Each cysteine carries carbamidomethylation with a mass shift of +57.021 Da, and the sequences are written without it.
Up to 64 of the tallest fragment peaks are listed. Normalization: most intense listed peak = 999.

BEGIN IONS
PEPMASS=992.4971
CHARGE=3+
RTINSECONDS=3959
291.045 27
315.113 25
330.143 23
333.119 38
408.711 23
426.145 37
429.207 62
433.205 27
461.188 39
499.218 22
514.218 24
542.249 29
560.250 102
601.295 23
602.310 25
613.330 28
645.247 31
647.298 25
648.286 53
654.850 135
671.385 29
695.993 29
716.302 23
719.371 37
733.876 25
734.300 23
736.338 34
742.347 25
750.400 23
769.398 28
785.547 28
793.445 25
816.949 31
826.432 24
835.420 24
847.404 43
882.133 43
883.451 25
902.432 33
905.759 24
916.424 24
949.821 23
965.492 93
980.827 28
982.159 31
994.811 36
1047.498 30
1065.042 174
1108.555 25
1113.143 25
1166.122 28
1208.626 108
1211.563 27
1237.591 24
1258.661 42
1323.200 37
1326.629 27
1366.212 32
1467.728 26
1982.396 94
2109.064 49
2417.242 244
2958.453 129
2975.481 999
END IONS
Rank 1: MNSQVSSLSLYDIAGTPGVAADVSHINTK (good, 90%)
Modified residues: none
Formula: C127H207N35O45S
Calculated monoisotopic mass: 2974.4706 Da
Mass error: -0.4 ppm
Explained intensity: 53%
Bond coverage: 10 of 28
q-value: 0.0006
Measured neutral mass: 2974.469 Da
Order not fixed by the main ion series: M1-S3, S9-L10, D12-I13, G15-T16, P17-K29
Assignments: b3-H2O at 315.113, b3 at 333.119, int NSQV at 429.207, b4 at 461.188, b5-H2O at 542.249, b5 at 560.250, y13++ at 654.850, b7-H2O at 716.302, y15++ at 733.876, b7 at 734.300, y16++ at 769.398, y17-H2O++ at 816.949, b8 at 847.404, y18++ at 883.451, b9-H2O at 916.424, b10 at 1047.498, y21++ at 1065.042, y24++ at 1208.626, precursor at 2975.481

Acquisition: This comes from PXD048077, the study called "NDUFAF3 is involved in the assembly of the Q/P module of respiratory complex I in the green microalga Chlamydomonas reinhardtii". The sample was taken from Chlamydomonas reinhardtii. The sample: material: purified mitochondria; extract: immunoprecipitation eluate. Digestion enzyme: trypsin. Note that the instrument was Q Exactive.